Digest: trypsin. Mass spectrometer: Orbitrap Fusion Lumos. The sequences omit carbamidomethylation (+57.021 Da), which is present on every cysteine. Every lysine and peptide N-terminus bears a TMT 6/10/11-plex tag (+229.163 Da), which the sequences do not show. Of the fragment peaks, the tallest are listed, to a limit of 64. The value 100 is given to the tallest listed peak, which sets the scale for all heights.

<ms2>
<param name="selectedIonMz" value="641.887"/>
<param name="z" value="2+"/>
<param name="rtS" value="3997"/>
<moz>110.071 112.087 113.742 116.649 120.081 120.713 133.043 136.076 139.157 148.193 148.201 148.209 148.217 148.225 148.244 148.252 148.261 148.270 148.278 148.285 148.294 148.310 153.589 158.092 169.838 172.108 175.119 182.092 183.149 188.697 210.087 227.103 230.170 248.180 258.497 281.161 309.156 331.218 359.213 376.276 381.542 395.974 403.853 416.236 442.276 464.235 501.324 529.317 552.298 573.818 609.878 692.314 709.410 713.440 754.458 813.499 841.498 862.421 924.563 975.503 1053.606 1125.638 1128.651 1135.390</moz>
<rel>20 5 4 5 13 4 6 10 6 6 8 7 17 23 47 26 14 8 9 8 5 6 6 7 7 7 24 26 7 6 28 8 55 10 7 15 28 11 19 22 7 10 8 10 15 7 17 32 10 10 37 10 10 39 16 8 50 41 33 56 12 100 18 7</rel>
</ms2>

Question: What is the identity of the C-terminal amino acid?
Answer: Arginine, symbol R.

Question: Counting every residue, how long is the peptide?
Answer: Peptide length = 10 residues.

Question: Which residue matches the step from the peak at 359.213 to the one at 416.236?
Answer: It works out to 57.023, which fits glycine (G) (residue mass 57.021).

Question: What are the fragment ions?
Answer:
175.12,y(1)
442.28,y(4)
754.46,y(7)
924.56,y(9)
359.21,b(1)
416.24,b(2)
529.32,b(3)
713.44,b(5)
841.50,b(6)
158.09,y(1)-NH3
331.22,a(1)
501.32,a(3)
813.50,a(6)
112.09,imm(R-NH3)
230.17,cleaved tag

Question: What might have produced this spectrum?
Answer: EGILAQPLGR (0.99)

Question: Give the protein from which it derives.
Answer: Hydroxysteroid 17-beta dehydrogenase 14 (HSD17B14, A0ABI8AA75), residues 195 to 204.

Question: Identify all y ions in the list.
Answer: y1, y4, y7 and y9.

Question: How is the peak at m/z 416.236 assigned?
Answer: The signal at m/z 416.236 corresponds to b(2), namely the first 2 residues (EG), charge 1+.